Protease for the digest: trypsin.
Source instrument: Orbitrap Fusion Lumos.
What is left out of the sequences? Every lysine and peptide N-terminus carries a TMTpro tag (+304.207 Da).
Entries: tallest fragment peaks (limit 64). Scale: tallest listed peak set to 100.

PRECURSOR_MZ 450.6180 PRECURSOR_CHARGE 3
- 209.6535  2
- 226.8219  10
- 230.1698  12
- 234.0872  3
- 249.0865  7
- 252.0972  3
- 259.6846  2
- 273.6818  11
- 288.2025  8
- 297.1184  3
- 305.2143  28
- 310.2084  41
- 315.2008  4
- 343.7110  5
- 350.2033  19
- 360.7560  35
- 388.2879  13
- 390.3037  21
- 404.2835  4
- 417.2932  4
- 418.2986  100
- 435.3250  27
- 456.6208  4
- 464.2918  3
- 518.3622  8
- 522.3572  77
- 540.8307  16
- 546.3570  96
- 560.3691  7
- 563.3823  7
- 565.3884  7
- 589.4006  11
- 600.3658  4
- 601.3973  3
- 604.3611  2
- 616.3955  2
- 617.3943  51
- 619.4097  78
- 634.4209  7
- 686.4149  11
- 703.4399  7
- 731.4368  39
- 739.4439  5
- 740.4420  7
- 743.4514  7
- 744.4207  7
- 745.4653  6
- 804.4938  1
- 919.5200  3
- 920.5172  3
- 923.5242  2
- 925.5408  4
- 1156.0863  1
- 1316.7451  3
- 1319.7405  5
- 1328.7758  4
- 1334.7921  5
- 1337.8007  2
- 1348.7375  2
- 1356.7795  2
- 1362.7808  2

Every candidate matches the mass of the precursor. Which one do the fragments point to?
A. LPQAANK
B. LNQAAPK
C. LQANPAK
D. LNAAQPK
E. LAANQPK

Candidate C. Matches among the b and y ions: 1 for A, 4 for B, 8 for C, 1 for D and 2 for E.

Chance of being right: 0.98
Marked peaks: 305.2143 -> intact tag | 310.2084 -> y3(2+) | 390.3037 -> a1 | 418.2986 -> b1 | 518.3622 -> a2 | 522.3572 -> y2 | 546.3570 -> b2 | 589.4006 -> a3 | 600.3658 -> b3-NH3 | 601.3973 -> y3-H2O | 617.3943 -> b3 | 619.4097 -> y3 | 703.4399 -> a4 | 731.4368 -> b4 | 804.4938 -> y5